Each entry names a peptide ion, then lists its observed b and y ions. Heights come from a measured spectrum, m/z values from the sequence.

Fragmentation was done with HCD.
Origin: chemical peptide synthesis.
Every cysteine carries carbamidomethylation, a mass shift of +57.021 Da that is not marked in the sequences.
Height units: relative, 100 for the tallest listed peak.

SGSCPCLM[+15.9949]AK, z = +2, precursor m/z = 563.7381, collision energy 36
-----
145.061,28.5 (b2+)
147.113,10.7 (y1+)
218.150,6.7 (y2+)
232.093,12.9 (b3+)
365.185,15.2 (y3+)
368.180,20.5 (y6++)
392.123,2.6 (b4+)
448.195,7.3 (y7++)
478.269,15.4 (y4+)
638.300,15.7 (y5+)
735.353,100.0 (y6+)
895.383,6.8 (y7+)
982.415,3.4 (y8+)
-----

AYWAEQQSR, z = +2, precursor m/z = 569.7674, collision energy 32
-----
175.119,5.5 (y1+)
235.108,11.5 (b2+)
262.151,7.6 (y2+)
390.210,8.7 (y3+)
421.187,10.4 (b3+)
452.717,9.7 (y7++)
492.224,3.6 (b4+)
518.268,25.0 (y4+)
534.249,0.6 (y8++)
621.267,0.5 (b5+)
647.311,52.1 (y5+)
718.348,100.0 (y6+)
904.427,72.3 (y7+)
1067.490,1.1 (y8+)
-----

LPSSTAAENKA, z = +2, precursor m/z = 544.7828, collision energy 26
-----
211.144,10.4 (b2+)
218.150,3.2 (y2+)
298.176,3.3 (b3+)
332.193,6.1 (y3+)
385.208,1.8 (b4+)
439.714,0.9 (y9++)
461.235,2.8 (y4+)
486.256,2.3 (b5+)
488.241,100.0 (y10++)
500.259,2.3 (b10++)
532.273,6.0 (y5+)
557.293,2.9 (b6+)
603.310,7.5 (y6+)
628.330,3.2 (b7+)
704.357,5.5 (y7+)
757.373,5.6 (b8+)
791.389,9.8 (y8+)
871.416,3.7 (b9+)
878.421,29.3 (y9+)
975.474,13.6 (y10+)
-----

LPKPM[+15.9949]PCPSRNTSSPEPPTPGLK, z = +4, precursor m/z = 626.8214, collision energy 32
-----
147.113,9.2 (y1+)
211.144,4.5 (b2+)
306.689,5.6 (y6++)
339.239,9.5 (b3+)
355.216,80.2 (y7++)
414.271,22.6 (y4+)
420.709,5.6 (b7++)
468.263,6.4 (y9++)
494.911,3.1 (b13+++)
515.319,3.4 (y5+)
583.327,3.0 (b5+)
599.287,9.3 (b16+++)
612.372,31.7 (y6+)
698.347,3.2 (b12++)
709.424,100.0 (y7+)
722.682,6.1 (y20+++)
741.863,10.1 (b13++)
785.379,70.5 (b14++)
797.731,9.4 (y22+++)
832.934,13.5 (y16++)
898.427,33.7 (b16++)
935.520,4.3 (y9+)
961.475,5.5 (y18++)
1083.520,4.1 (y20++)
-----

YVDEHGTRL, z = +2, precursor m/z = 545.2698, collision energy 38
-----
132.102,1.9 (y1+)
263.139,13.2 (b2+)
288.203,4.2 (y2+)
292.169,33.4 (y5++)
356.690,8.5 (y6++)
378.166,11.3 (b3+)
389.251,5.7 (y3+)
414.204,21.7 (y7++)
446.272,52.9 (y4+)
463.738,12.9 (y8++)
583.331,59.4 (y5+)
712.374,37.9 (y6+)
827.401,100.0 (y7+)
926.469,19.9 (y8+)
-----

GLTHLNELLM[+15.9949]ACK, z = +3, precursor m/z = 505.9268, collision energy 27
-----
147.113,6.7 (y1+)
171.113,6.6 (b2+)
263.112,5.3 (y4++)
307.143,13.0 (y2+)
319.654,21.4 (y5++)
376.196,4.8 (y6++)
378.181,27.2 (y3+)
383.198,8.8 (b7++)
409.219,1.8 (b4+)
439.740,5.5 (b8++)
496.282,1.3 (b9++)
522.303,6.8 (b5+)
525.216,79.1 (y4+)
622.810,3.1 (y10++)
636.346,10.1 (b6+)
638.300,100.0 (y5+)
673.334,18.5 (y11++)
751.384,13.4 (y6+)
765.389,95.1 (b7+)
878.473,43.8 (b8+)
991.557,6.1 (b9+)
994.470,1.4 (y8+)
1107.554,1.2 (y9+)
-----

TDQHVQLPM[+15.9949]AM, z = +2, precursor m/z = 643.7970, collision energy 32
-----
150.058,32.5 (y1+)
221.095,29.5 (y2+)
411.709,11.3 (b7++)
460.235,40.3 (b8++)
465.184,75.6 (y4+)
482.199,27.4 (b4+)
581.268,49.3 (b5+)
709.326,76.7 (b6+)
805.395,11.4 (y7+)
822.410,100.0 (b7+)
1066.499,22.2 (b9+)
-----

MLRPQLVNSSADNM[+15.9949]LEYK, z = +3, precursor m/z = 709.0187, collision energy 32
-----
147.113,28.0 (y1+)
310.176,43.5 (y2+)
313.676,24.5 (b5++)
370.218,27.2 (b6++)
401.233,20.6 (b3+)
419.752,23.6 (b7++)
439.219,16.5 (y3+)
476.773,7.4 (b8++)
520.289,5.2 (b9++)
552.303,14.9 (y4+)
626.344,53.1 (b5+)
739.428,100.0 (b6+)
813.381,18.0 (y6+)
838.497,72.9 (b7+)
928.408,40.2 (y7+)
952.540,20.4 (b8+)
999.445,40.5 (y8+)
1086.477,21.0 (y9+)
1173.509,18.2 (y10+)
1287.552,16.8 (y11+)
-----

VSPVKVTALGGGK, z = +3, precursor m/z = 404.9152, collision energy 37
-----
131.081,0.4 (y3++)
147.113,19.2 (y1+)
187.108,32.8 (b2+)
204.134,25.2 (y2+)
216.134,2.4 (y5++)
256.166,4.8 (b5++)
261.156,30.3 (y3+)
284.160,6.1 (b3+)
318.177,100.0 (y4+)
415.758,7.8 (y9++)
431.261,45.3 (y5+)
465.293,1.8 (y10++)
502.298,27.5 (y6+)
511.324,2.0 (b5+)
513.819,2.1 (y11++)
557.335,0.9 (y12++)
603.346,57.0 (y7+)
702.414,50.1 (y8+)
830.509,32.8 (y9+)
929.578,8.5 (y10+)
-----

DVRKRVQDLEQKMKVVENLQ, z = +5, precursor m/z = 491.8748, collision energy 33
-----
147.076,69.2 (y1+)
215.103,1.0 (b2+)
328.204,1.2 (b5++)
333.189,3.8 (b8+++)
370.884,0.7 (b9+++)
413.898,3.4 (b10+++)
415.243,1.1 (y7++)
441.767,7.0 (b7++)
456.585,2.1 (b11+++)
486.938,0.9 (y12+++)
499.281,39.3 (b8++)
499.283,39.3 (b12+++)
542.963,6.6 (b13+++)
544.810,1.0 (y9++)
555.823,12.3 (b9++)
585.661,12.3 (b14+++)
618.684,23.9 (b15+++)
620.344,45.2 (b10++)
651.707,31.2 (b16+++)
673.361,1.7 (y11++)
684.373,29.9 (b11++)
694.721,59.1 (b17+++)
695.721,12.1 (y17+++)
701.383,4.4 (y6+)
732.735,100.0 (b18+++)
748.421,12.9 (b12++)
770.430,3.9 (b19+++)
813.941,3.9 (b13++)
829.478,1.5 (y7+)
877.988,3.9 (b14++)
927.523,3.0 (b15++)
977.057,1.6 (b16++)
-----